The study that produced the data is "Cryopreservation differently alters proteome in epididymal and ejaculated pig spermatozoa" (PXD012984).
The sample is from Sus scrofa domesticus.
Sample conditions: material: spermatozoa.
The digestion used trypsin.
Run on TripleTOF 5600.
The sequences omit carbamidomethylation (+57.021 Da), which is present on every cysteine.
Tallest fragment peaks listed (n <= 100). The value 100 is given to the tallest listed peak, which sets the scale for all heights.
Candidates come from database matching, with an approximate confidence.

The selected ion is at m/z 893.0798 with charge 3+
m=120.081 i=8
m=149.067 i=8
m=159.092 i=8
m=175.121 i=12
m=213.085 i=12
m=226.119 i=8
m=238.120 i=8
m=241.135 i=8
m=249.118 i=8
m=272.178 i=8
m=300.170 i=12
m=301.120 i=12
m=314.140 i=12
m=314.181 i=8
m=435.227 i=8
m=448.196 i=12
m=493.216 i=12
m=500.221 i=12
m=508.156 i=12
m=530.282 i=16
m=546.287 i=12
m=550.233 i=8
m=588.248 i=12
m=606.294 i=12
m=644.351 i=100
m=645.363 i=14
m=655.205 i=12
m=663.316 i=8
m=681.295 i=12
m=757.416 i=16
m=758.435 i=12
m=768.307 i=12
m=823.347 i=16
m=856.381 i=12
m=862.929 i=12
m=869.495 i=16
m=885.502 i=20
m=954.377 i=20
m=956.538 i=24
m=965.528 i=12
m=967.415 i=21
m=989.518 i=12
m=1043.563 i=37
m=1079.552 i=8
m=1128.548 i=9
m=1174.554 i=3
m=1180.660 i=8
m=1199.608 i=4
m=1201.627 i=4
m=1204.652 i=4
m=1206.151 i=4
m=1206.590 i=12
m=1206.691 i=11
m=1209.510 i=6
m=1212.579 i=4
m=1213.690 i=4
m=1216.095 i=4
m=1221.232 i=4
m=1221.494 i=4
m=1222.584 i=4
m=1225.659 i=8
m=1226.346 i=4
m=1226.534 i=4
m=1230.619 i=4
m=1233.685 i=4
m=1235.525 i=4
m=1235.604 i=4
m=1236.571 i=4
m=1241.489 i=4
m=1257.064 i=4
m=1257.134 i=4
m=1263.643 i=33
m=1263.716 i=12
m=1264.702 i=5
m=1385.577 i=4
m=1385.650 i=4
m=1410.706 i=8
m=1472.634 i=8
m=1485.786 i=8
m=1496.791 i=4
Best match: MCSEFWLPDTFGYSAQLPQIMR (confidence 0.90)
Mods: only the fixed ones
Formula: C121H177N29O34S3
Monoisotopic mass: 2676.2175 Da
Backbone bonds with an ion: 9 of 21
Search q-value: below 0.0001
Neutral mass: 2676.218 Da
Residues whose order the peaks leave open: M1-E4, F5-L7, P8-T10, G12-Y13, Q16-L17, P18-M21
Fragment matches:
644.351,y(5)
1043.563,y(9)
1263.643,y(11)
956.538,y(8)
885.502,y(7)
954.377,b(7)
530.282,y(4)-NH3
175.121,y(1)
508.156,b(4)
120.081,Imm-F
159.092,Imm-W
1410.706,y(12)